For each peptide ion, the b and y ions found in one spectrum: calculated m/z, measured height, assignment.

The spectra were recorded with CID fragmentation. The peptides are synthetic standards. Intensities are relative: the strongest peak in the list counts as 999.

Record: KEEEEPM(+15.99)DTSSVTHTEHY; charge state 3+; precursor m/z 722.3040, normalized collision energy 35
258.145 47 b2
275.119 3 y4^2+
319.140 159 y2
323.140 10 b5^2+
343.648 107 y5^2+
371.666 23 b6^2+
387.187 58 b3
394.172 159 y6^2+
443.706 87 y7^2+
448.183 44 y3
487.222 137 y8^2+
516.230 116 b4
530.738 166 y9^2+
549.230 249 y4
553.221 350 b9^2+
581.262 518 y10^2+
596.737 61 b10^2+
638.776 165 y11^2+
640.253 217 b11^2+
645.273 493 b5
686.289 474 y5
689.788 284 b12^2+
712.293 63 y12^2+
740.311 78 b13^2+
742.325 49 b6
760.820 999 y13^2+
787.337 786 y6
808.841 89 b14^2+
825.341 159 y14^2+
859.365 104 b15^2+
886.405 241 y7
889.361 159 b7
889.862 159 y15^2+
923.886 738 b16^2+
954.384 403 y16^2+
973.437 325 y8
992.415 548 b17^2+
1004.388 298 b8
1018.905 996 y17^2+
1060.469 323 y9
1105.435 81 b9
1161.517 87 y10
1192.467 43 b10
1276.544 69 y11
1279.500 50 b11
1378.568 41 b12
1423.579 5 y12
1479.616 31 b13
1520.632 31 y13
1616.674 1 b14

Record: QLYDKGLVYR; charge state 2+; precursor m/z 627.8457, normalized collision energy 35
242.150 85 b2
304.182 19 y5^2+
338.182 288 y2
353.182 27 b6^2+
368.229 283 y6^2+
405.213 118 b3
409.724 14 b7^2+
425.743 94 y7^2+
437.251 249 y3
459.258 17 b8^2+
507.274 446 y8^2+
520.240 210 b4
550.335 172 y4
563.816 178 y9^2+
607.356 999 y5
648.335 41 b5
705.357 21 b6
735.451 765 y6
818.441 37 b7
850.478 267 y7
917.509 25 b8
1013.541 535 y8
1080.572 62 b9
1126.625 15 y9

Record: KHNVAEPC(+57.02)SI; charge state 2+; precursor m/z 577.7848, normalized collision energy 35
219.134 42 y2
266.161 44 b2
340.180 1 b6^2+
379.165 50 y3
380.204 31 b3
388.706 23 b7^2+
468.721 216 b8^2+
476.217 999 y4
479.272 148 b4
512.237 450 b9^2+
550.310 179 b5
605.260 77 y5
676.297 83 y6
679.352 960 b6
775.365 33 y7
776.405 39 b7
889.408 61 y8
936.436 115 b8
1023.468 13 b9
1026.467 11 y9

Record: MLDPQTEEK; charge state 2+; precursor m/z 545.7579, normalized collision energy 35
245.132 270 b2
276.155 17 y2
317.656 4 y5^2+
360.159 313 b3
366.182 21 y6^2+
405.198 13 y3
423.696 66 y7^2+
457.212 5 b4
480.238 26 y8^2+
506.246 28 y4
585.270 16 b5
634.304 13 y5
686.318 9 b6
731.357 667 y6
815.360 35 b7
846.384 999 y7
944.403 29 b8
959.468 112 y8

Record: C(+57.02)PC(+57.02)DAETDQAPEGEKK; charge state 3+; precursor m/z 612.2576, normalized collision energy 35
231.140 9 y4^2+
258.091 55 b2
275.208 118 y2
344.187 275 y6^2+
379.706 82 y7^2+
404.250 11 y3
418.121 48 b3
443.735 204 y8^2+
461.272 117 y4
501.249 81 y9^2+
533.148 99 b4
551.772 282 y10^2+
590.314 95 y5
604.185 138 b5
616.294 7 y11^2+
651.812 314 y12^2+
687.367 999 y6
709.326 365 y13^2+
733.228 371 b6
758.404 232 y7
789.341 546 y14^2+
834.276 104 b7
837.867 185 y15^2+
844.830 24 b15^2+
886.463 58 y8
949.303 175 b8
1001.490 27 y9
1077.361 80 b9
1102.537 13 y10
1148.398 92 b10
1231.580 2 y11
1302.617 1 y12
1374.494 2 b12
1417.644 1 y13
1431.515 1 b13
1560.558 4 b14

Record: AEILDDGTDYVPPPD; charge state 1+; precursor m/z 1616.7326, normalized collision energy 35
524.271 6 y5
657.309 14 b6
687.335 11 y6
815.378 23 b8
903.409 2 y8
930.405 39 b9
960.431 2 y9
1075.458 65 y10
1093.468 74 b10
1192.537 999 b11
1289.590 39 b12
1303.569 8 y12
1386.642 9 b13
1416.653 6 y13
1483.695 13 b14
1545.696 2 y14

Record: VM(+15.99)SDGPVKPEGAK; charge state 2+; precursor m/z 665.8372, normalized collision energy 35
218.150 7 y2
247.111 86 b2
275.171 124 y3
315.184 1 y6^2+
334.143 27 b3
364.719 1 y7^2+
404.214 13 y4
413.245 14 y8^2+
441.756 206 y9^2+
449.170 358 b4
464.234 2 b9^2+
499.269 28 y10^2+
501.267 538 y5
506.192 44 b5
528.755 25 b10^2+
542.785 361 y11^2+
592.784 9 b12^2+
603.244 30 b6
616.303 279 y12^2+
629.362 171 y6
702.313 140 b7
728.430 6 y7
825.483 154 y8
830.408 58 b8
882.504 999 y9
927.460 2 b9
997.531 94 y10
1056.503 137 b10
1084.563 446 y11
1113.525 14 b11
1184.562 111 b12
1231.599 3 y12

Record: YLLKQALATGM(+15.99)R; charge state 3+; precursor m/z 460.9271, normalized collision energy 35
175.119 12 y1
240.615 203 y4^2+
276.134 191 y5^2+
277.155 466 b2
322.154 45 y2
323.700 88 b5^2+
332.676 44 y6^2+
359.218 187 b6^2+
368.195 7 y7^2+
379.176 640 y3
390.239 128 b3
415.760 999 b7^2+
432.224 6 y8^2+
451.279 799 b8^2+
480.223 782 y4
496.271 42 y9^2+
501.803 473 b9^2+
518.334 21 b4
530.313 15 b10^2+
551.261 925 y5
552.813 791 y10^2+
603.831 38 b11^2+
609.355 46 y11^2+
646.392 77 b5
664.345 26 y6
717.429 307 b6
735.382 6 y7
830.513 225 b7
863.440 7 y8
901.551 81 b8

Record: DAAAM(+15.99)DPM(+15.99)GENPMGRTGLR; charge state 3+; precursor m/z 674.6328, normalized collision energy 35
258.108 145 b3
288.203 12 y2
329.146 92 b4
330.201 30 y6^2+
345.224 10 y3
444.248 54 y8^2+
446.272 8 y4
476.181 68 b5
501.269 123 y9^2+
565.790 143 y10^2+
591.208 126 b6
594.301 58 y11^2+
602.373 16 y5
659.395 39 y6
688.261 3 b7
716.345 702 y13^2+
773.859 647 y14^2+
788.813 12 b15^2+
790.435 19 y7
835.296 17 b8
839.337 15 b16^2+
847.376 994 y15^2+
882.895 999 y16^2+
887.488 25 y8
892.318 8 b9
918.414 370 y17^2+
924.390 10 b18^2+
953.932 7 y18^2+
1001.531 6 y9
1021.360 19 b10
1130.573 2 y10
1135.403 6 b11
1232.456 2 b12
1363.496 1 b13
1546.710 1 y14

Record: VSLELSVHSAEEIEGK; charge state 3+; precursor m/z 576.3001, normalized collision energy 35
167.092 1 y3^2+
187.108 125 b2
204.134 36 y2
223.634 1 y4^2+
288.155 5 y5^2+
300.192 18 b3
333.177 20 y3
352.677 5 y6^2+
388.195 4 y7^2+
429.234 95 b4
431.711 5 y8^2+
433.243 40 b8^2+
446.261 44 y4
476.759 24 b9^2+
500.241 126 y9^2+
512.277 53 b10^2+
542.318 74 b5
549.775 146 y10^2+
576.798 1 b11^2+
593.291 344 y11^2+
629.350 18 b6
641.320 126 b12^2+
649.833 579 y12^2+
697.862 27 b13^2+
704.346 129 y6
714.354 999 y13^2+
728.419 8 b7
762.383 120 b14^2+
775.383 34 y7
790.894 7 b15^2+
862.415 85 y8
865.478 9 b8
952.510 4 b9
999.474 38 y9
1023.547 10 b10
1098.543 7 y10
1152.589 5 b11
1185.575 5 y11
1281.632 10 b12
1298.659 2 y12
1394.716 1 b13

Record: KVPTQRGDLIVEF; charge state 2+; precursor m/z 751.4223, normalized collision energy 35
228.171 26 b2
295.129 19 y2
325.223 23 b3
384.230 10 b7^2+
394.197 35 y3
426.271 22 b4
498.285 35 b9^2+
507.281 38 y4
554.827 80 b10^2+
589.314 15 y10^2+
604.362 272 b11^2+
620.365 50 y5
637.841 153 y11^2+
668.883 999 b12^2+
687.375 85 y12^2+
710.431 34 b6
735.392 24 y6
767.452 9 b7
792.414 6 y7
882.479 150 b8
948.515 21 y8
995.563 57 b9
1076.573 22 y9
1108.647 111 b10
1177.621 6 y10
1207.716 66 b11
1274.674 474 y11
1336.758 7 b12
1373.742 44 y12

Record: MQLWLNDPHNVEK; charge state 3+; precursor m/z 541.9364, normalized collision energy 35
188.116 3 y3^2+
245.137 12 y4^2+
260.106 147 b2
276.155 9 y2
362.193 388 y6^2+
373.190 92 b3
375.224 23 y3
419.706 17 y7^2+
476.728 67 y8^2+
489.267 23 y4
533.270 208 y9^2+
559.270 20 b4
568.271 10 b9^2+
625.293 9 b10^2+
626.309 310 y10^2+
626.326 310 y5
672.354 35 b5
674.827 24 b11^2+
682.852 999 y11^2+
723.378 54 y6
739.348 54 b12^2+
746.881 114 y12^2+
786.397 10 b6
838.405 40 y7
901.424 84 b7
952.448 18 y8
998.476 3 b8
1065.532 13 y9
1249.578 1 b10